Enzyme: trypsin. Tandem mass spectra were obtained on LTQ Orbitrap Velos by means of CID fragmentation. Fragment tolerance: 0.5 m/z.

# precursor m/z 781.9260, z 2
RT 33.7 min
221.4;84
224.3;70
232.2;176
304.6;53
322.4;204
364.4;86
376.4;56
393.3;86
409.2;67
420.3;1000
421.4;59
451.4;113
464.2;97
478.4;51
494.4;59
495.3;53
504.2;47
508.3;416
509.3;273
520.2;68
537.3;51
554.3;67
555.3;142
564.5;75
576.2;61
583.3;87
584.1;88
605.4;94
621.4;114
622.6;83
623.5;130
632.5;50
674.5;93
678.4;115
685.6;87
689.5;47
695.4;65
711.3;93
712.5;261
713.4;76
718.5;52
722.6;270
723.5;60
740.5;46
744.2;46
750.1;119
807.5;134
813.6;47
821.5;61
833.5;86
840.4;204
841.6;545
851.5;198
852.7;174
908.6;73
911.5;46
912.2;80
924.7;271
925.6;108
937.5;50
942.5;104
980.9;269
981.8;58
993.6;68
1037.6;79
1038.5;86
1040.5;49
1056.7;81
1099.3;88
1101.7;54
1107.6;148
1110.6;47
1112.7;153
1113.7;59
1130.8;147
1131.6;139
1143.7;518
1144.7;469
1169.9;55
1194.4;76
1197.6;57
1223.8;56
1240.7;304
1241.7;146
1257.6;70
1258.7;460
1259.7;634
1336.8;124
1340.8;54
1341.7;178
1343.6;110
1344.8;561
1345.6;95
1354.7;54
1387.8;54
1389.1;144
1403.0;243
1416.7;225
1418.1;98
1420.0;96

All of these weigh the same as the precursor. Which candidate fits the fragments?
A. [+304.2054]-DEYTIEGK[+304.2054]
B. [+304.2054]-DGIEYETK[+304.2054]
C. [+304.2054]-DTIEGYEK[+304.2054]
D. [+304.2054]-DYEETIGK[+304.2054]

D: [+304.2054]-DYEETIGK[+304.2054].

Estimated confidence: high, 99%
Marked peaks: 451.4: y1; 508.3: y2; 621.4: y3; 722.6: y4; 851.5: y5; 980.9: y6; 1143.7: y7; 420.3: b1; 583.3: b2; 712.5: b3; 841.6: b4; 942.5: b5; 1112.7: b7; 1037.6: b6-H2O; 555.3: a2; 421.4: b1+i; 713.4: b3+i; 723.5: y4+i; 981.8: y6+i; 1113.7: b7+i; 1144.7: y7+i